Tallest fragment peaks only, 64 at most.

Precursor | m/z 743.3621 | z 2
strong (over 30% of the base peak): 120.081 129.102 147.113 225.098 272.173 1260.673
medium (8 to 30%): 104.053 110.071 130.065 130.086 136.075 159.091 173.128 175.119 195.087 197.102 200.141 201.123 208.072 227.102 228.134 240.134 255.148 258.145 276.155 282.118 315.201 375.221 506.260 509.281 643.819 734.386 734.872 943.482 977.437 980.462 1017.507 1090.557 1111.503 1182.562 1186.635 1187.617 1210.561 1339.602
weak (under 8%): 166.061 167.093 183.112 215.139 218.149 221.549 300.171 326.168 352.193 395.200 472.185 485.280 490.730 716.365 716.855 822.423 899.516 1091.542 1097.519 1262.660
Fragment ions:
y1-H2O: 129.102
y1: 147.113
b8: 980.462
y2-H2O: 258.145
y1-NH3: 130.086
y2: 276.155
b9: 1111.503
b4: 509.281
b6: 734.386
b10: 1210.561
M immonium: 104.053
b11: 1339.602
y4: 506.260
y8: 977.437
a10: 1182.562
y3: 375.221
b8^2: 490.730
internal PQMD: 472.185
Assignment: (pyro)-QRIQPQMDMVEK
ID confidence: confident
PTMs: cyclisation to pyroglutamate on the N-terminus; Elemental formula: C62H104N18O20S2; Calculated monoisotopic mass: 1484.7116 Da; Mass error: -1.3 ppm; Intensity explained: 38%; Bonds covered: 6 of 11; Source protein: Ketosamine-3-kinase (FN3KRP, Q9HA64); Residues: 171-182; Residues the ladder does not order: Q1-Q4, P5-Q6, M7-D8

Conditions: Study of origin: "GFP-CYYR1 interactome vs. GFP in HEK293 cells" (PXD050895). This one is from Homo sapiens. Experimental condition: strain: HEK293; material: cell lysate; extract: GFP-Trap affinity pull-down. The sample was digested using trypsin. Which instrument and fragmentation? Q Exactive HF-X and HCD.